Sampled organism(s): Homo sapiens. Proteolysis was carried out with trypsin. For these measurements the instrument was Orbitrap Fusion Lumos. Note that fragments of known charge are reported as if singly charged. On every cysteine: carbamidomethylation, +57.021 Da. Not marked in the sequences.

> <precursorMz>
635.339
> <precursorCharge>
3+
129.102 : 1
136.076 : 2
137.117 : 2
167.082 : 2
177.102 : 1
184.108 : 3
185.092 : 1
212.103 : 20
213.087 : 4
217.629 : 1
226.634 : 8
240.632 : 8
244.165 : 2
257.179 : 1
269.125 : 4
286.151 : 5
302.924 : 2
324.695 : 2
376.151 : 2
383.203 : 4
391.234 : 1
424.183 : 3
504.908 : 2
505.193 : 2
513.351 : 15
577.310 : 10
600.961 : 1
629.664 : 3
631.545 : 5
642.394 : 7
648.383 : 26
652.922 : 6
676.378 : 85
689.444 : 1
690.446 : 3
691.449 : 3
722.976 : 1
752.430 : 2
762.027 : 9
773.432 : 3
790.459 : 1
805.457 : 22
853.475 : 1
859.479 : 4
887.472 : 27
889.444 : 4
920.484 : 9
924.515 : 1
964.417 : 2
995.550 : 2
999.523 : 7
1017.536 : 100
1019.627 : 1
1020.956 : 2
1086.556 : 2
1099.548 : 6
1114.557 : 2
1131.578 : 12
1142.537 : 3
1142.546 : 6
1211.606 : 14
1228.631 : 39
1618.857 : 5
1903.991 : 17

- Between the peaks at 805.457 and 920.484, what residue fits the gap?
  The step is 115.027; aspartate (D) has residue mass 115.027 and matches it.

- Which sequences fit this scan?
    ERPPPVPNPDYEPIRK, 98%

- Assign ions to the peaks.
  129.10 y1-H2O, 136.08 imm. Y, 184.11 internal-PN-CO, 185.09 internal-PD-CO, 212.10 internal-PN, 213.09 internal-PD, 240.63 b4 2+, 257.18 y4 2+, 269.13 b2-NH3, 286.15 b2, 376.15 internal-PDY, 383.20 b3, 391.23 internal-PPPV, 424.18 internal-PNPD, 505.19 internal-PDYE, 513.35 y4, 577.31 b5, 629.66 parent-NH3 3+, 642.39 y5, 648.38 a6, 676.38 b6, 773.43 b7, 805.46 y6, 859.48 a8, 887.47 b8, 920.48 y7, 999.52 y8-H2O, 1017.54 y8, 1099.55 b10, 1114.56 y9-NH3, 1131.58 y9, 1211.61 y10-NH3, 1228.63 y10, 1618.86 y14, 1903.99 parent

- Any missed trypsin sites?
  Missed sites: 1, after R15.

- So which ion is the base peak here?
  The ion observed at m/z 1017.536 is y8. It represents the last 8 residues (PDYEPIRK), charge 1+.

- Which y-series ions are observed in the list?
  y4, y5, y6, y7, y8, y9, y10 and y14.

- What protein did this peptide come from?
  T-cell surface glycoprotein CD3 epsilon chain (CD3E, P07766), residues 178 to 193.